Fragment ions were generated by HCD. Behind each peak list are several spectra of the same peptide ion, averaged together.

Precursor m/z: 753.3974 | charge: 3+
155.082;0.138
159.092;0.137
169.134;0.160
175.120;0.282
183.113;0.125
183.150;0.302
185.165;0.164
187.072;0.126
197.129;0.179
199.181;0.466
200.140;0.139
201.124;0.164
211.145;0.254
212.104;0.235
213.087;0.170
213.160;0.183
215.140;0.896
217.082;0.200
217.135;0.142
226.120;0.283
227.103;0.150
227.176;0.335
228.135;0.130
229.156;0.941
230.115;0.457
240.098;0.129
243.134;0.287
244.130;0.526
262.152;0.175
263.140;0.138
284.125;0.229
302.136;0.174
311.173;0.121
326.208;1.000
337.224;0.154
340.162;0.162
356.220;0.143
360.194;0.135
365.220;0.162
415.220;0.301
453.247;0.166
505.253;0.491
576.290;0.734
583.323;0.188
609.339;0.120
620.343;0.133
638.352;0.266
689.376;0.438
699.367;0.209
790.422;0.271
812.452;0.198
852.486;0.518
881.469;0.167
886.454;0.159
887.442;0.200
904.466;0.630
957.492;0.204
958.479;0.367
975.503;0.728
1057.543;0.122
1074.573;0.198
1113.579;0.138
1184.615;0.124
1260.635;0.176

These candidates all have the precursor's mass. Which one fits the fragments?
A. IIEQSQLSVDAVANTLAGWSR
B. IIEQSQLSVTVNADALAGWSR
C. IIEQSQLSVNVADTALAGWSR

The answer is A. Matched b and y ions: 16 for A, 10 for B and 10 for C.

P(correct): 0.99
Explained peaks:
175.120: y1
262.152: y2
505.253: y4
576.290: y5
689.376: y6
790.422: y7
904.466: y8
975.503: y9
1074.573: y10
1260.635: y12
227.176: b2
356.220: b3
699.367: b6
812.452: b7
1113.579: b10
1184.615: b11
886.454: y8-H2O
887.442: y8-NH3
957.492: y9-H2O
958.479: y9-NH3
1057.543: y10-NH3
881.469: b8-H2O
199.181: a2
183.113: internal LS-H2O
187.072: internal DA
197.129: internal TL-H2O
201.124: internal LS
215.140: internal TL
243.134: internal IE
284.125: internal SVD-H2O
302.136: internal SVD
415.220: internal LSVD
159.092: Imm-W